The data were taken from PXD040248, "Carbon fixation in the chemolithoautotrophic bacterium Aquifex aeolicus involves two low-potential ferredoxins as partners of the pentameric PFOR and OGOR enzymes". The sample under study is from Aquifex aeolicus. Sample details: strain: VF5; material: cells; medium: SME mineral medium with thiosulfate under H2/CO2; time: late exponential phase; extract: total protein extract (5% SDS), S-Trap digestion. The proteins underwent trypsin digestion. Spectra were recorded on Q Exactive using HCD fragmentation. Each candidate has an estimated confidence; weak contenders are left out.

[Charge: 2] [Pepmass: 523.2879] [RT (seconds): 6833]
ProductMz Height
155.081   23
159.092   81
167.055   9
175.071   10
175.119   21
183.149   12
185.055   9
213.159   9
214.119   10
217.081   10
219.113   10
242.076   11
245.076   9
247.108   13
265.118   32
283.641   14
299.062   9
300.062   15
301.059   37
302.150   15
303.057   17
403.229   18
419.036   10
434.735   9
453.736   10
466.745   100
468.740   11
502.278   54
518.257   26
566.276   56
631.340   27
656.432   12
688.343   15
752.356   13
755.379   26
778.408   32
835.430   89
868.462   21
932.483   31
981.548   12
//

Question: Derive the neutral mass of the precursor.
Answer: 1044.561 Da; that is (m/z − 1.00728) times 2.

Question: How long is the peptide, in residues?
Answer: Its length is 9 residues.

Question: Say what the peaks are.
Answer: [(175.12, "y(1) +R"), (403.23, "y(3) +VE"), (518.26, "y(4) +D"), (631.34, "y(5) +L"), (778.41, "y(6) +F"), (835.43, "y(7) +G"), (932.48, "y(8) +P"), (466.75, "y(8)++"), (183.15, "a(2)"), (302.15, "internal-PGF")]

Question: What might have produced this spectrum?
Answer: LPGFLDVER, probability 99%

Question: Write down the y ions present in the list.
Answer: y1, y3, y4, y5, y6, y7 and y8.

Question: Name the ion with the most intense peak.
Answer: The signal at m/z 466.745 is annotated y(8)++: the last 8 residues (PGFLDVER), charge 2+.

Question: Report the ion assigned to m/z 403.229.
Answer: The peak at m/z 403.229 comes from y(3), that is, the last 3 residues (VER), charge 1+.